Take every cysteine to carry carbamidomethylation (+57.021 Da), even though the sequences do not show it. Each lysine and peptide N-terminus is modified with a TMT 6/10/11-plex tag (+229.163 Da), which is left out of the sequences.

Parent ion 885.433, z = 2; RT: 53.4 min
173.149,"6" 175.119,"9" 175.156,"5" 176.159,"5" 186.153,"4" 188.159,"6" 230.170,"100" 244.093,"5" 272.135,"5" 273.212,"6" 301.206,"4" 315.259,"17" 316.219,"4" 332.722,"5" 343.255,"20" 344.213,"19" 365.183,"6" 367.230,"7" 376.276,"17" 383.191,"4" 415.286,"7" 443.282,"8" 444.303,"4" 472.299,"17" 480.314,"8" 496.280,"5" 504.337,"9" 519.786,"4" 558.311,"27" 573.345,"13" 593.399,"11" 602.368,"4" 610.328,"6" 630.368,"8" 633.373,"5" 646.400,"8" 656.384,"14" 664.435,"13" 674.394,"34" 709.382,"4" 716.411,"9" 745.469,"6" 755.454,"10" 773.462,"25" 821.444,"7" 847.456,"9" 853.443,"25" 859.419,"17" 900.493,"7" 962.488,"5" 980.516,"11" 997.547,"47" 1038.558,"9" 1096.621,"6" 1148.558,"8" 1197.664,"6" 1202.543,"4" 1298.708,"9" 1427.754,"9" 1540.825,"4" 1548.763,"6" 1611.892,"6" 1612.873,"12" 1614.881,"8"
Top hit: NVDWDMM(+15.99)EQK (prob. 55%) / NVDWDM(+15.99)MEQK (prob. 45%)
Matched peaks for the leading candidate:
173.149,"6"(?) 175.119,"9"(?) 175.156,"5"(?) 176.159,"5"(?) 186.153,"4"(?) 188.159,"6"(?) 230.170,"100"(whole tag) 244.093,"5"(?) 272.135,"5"(?) 273.212,"6"(?) 301.206,"4"(?) 315.259,"17"(?) 316.219,"4"(a1) 332.722,"5"(?) 343.255,"20"(?) 344.213,"19"(b1) 365.183,"6"(?) 367.230,"7"(?) 376.276,"17"(y1) 383.191,"4"(?) 415.286,"7"(a2) 443.282,"8"(b2) 444.303,"4"(?) 472.299,"17"(?) 480.314,"8"(?) 496.280,"5"(?) 504.337,"9"(y2) 519.786,"4"(?) 558.311,"27"(b3) 573.345,"13"(?) 593.399,"11"(?) 602.368,"4"(?) 610.328,"6"(?) 630.368,"8"(?) 633.373,"5"(y3) 646.400,"8"(?) 656.384,"14"(?) 664.435,"13"(?) 674.394,"34"(?) 709.382,"4"(?) 716.411,"9"(y4-CH4SO) 745.469,"6"(?) 755.454,"10"(?) 773.462,"25"(?) 821.444,"7"(?) 847.456,"9"(y5-CH4SO) 853.443,"25"(?) 859.419,"17"(b5) 900.493,"7"(?) 962.488,"5"(y6-CH4SO) 980.516,"11"(?) 997.547,"47"(?) 1038.558,"9"(?) 1096.621,"6"(?) 1148.558,"8"(y7-CH4SO) 1197.664,"6"(?) 1202.543,"4"(b8-CH4SO) 1298.708,"9"(?) 1427.754,"9"(?) 1540.825,"4"(?) 1548.763,"6"(?) 1611.892,"6"(?) 1612.873,"12"(?) 1614.881,"8"(?)

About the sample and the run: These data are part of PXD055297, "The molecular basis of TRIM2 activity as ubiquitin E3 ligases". The study covers Homo sapiens and Mus musculus. Conditions of this sample: method: TMT isobaric labelling, high pH reversed-phase fractionation, nanoLC-MS/MS DDA; fraction: fraction 11. Protease for the digest: trypsin. Fragmentation used: HCD.